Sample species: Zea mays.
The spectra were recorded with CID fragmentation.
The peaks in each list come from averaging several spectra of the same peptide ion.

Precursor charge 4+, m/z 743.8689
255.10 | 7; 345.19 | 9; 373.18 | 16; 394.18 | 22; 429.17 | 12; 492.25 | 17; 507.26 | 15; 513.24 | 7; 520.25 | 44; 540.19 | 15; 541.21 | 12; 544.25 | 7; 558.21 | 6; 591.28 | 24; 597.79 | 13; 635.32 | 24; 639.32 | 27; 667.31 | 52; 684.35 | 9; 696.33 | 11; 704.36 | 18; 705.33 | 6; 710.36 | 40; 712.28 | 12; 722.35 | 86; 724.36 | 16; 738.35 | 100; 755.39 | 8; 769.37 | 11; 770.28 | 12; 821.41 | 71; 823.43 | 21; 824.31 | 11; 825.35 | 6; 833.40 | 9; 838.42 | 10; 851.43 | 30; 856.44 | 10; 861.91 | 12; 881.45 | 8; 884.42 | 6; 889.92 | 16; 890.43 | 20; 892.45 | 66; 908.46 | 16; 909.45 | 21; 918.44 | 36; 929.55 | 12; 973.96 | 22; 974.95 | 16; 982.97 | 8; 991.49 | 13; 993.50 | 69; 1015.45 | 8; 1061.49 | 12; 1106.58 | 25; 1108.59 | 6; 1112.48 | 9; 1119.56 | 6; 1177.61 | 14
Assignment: PAGFFFALGTQGGGQEETALTAVSQLTHH (99%)
Modified residues: none
Chemical formula: C133H198N36O42
Bond coverage: 17 of 28
Order not fixed by the main ion series: P1-F4, G9-Q11, G13-E16, E17-T18, T27-H29
Identified fragments: 394.18 y3, 507.26 y4, 635.32 y5, 722.35 y6, 821.41 y7, 892.45 y8, 993.50 y9, 1106.58 y10, 1177.61 y11, 704.36 y13++, 889.92 y17++, 918.44 y18++, 1061.49 y21++, 769.37 y23+++, 373.18 b4, 520.25 b5, 667.31 b6, 738.35 b7, 851.43 b8, 991.49 b10-H2O, 345.19 a4, 492.25 a5, 639.32 a6, 710.36 a7, 823.43 a8, 513.24 internal FFFA, 890.43 y17++ M+1